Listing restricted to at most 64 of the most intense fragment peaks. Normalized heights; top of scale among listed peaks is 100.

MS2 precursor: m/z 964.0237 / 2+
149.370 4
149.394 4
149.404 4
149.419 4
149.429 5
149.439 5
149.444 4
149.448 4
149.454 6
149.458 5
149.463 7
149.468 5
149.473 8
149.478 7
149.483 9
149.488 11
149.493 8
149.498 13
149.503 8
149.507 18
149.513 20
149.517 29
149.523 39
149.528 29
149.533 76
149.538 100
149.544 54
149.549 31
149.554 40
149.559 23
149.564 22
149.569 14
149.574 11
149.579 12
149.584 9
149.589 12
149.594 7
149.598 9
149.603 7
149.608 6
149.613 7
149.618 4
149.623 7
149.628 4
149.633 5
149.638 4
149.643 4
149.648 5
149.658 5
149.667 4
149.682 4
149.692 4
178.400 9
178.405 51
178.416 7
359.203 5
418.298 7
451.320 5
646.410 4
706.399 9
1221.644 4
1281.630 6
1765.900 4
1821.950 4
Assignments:
359.20	y3+
706.40	y6+
1281.63	y11+
418.30	b1+
646.41	b3+
1221.64	b8+
Peptide matches: {"[TMTpro]-ILDQNFGEPHIPSR": "very likely"}
Calculated mass: 1926.0284 Da
Precursor mass error: +2.3 ppm
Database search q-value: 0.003
Source protein: Phosphatase and actin regulator 4 (PHACTR4, Q8IZ21)
Position in protein: 398-411
Species: Homo sapiens
Measured neutral mass: 1926.033 Da

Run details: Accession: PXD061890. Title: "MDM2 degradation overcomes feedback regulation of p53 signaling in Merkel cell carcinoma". Sampled organism(s): Homo sapiens. Proteins were digested with trypsin. Which instrument and fragmentation? Orbitrap Fusion Lumos and HCD.